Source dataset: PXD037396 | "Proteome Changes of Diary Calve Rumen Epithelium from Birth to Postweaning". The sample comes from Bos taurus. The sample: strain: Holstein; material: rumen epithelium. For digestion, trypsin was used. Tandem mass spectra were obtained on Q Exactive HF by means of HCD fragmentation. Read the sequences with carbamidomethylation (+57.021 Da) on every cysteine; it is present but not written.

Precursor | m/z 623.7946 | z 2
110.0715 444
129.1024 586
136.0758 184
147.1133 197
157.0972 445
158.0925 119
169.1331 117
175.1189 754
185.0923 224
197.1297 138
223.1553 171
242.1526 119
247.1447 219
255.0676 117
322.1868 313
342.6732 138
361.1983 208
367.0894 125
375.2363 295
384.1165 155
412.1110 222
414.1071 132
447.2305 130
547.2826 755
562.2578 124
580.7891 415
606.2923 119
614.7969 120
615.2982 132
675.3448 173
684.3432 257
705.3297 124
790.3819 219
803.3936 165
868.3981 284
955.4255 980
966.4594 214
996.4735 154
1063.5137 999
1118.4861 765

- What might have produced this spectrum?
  {"KYSYNTEWR": "confident"}

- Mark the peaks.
  * 136.0758 = immonium Y
* 158.0925 = y1-NH3
* 175.1189 = y1
* 361.1983 = y2
* 705.3297 = y5
* 868.3981 = y6
* 955.4255 = y7
* 1118.4861 = y8

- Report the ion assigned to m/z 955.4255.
  The peak at m/z 955.4255 is assigned to y7, which represents the last 7 residues (SYNTEWR), charge 1+.